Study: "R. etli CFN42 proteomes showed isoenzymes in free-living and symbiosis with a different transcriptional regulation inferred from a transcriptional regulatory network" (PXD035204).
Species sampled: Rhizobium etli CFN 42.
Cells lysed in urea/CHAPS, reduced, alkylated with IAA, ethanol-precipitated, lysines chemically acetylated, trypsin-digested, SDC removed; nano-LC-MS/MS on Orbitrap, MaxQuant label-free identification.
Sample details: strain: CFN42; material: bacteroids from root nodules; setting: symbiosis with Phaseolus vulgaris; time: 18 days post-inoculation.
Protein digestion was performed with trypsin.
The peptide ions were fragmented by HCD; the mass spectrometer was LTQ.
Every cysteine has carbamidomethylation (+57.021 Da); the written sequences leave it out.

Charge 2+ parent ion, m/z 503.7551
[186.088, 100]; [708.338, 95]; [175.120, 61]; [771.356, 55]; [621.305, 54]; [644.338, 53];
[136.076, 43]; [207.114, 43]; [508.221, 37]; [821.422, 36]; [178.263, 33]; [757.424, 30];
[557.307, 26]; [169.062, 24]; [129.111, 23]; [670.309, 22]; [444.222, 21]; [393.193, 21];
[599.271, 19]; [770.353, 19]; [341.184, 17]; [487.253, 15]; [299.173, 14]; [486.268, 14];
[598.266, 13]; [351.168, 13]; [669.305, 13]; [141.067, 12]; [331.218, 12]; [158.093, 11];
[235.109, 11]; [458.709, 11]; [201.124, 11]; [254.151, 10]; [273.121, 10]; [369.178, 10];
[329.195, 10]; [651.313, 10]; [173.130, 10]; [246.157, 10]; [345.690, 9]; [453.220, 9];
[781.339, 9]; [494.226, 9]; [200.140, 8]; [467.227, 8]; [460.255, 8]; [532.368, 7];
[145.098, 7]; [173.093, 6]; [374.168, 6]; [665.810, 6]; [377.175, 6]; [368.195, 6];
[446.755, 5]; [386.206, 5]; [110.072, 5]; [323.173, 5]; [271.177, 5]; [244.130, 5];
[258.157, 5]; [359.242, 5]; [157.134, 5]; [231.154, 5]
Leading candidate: ANLSLDAM[+15.9949]R
How sure: 99%
PTMs: oxidation on M8
Calculated mass: 1005.4913 Da
Explained intensity: 52%
Bonds covered: 6 of 8
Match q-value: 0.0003
Species: Rhizobium etli
Explained peaks:
158.093 → a_2
169.062 → b_2-NH3
175.120 → y_1
186.088 → b_2
258.157 → y_2-CH4SO
271.177 → a_3
299.173 → b_3
329.195 → y_3-CH4SO
368.195 → b_4-H2O
369.178 → b_4-NH3
386.206 → b_4
393.193 → y_3
444.222 → y_4-CH4SO
508.221 → y_4
557.307 → y_5-CH4SO
621.305 → y_5
644.338 → y_6-CH4SO
708.338 → y_6
757.424 → y_7-CH4SO
821.422 → y_7
Likely co-fragmented peptide: AYTAMYER, charge 2, m/z 502.73; its peaks: b_2 235.109, y_3 467.227, y_4 598.266, y_5 669.305, y_6 770.353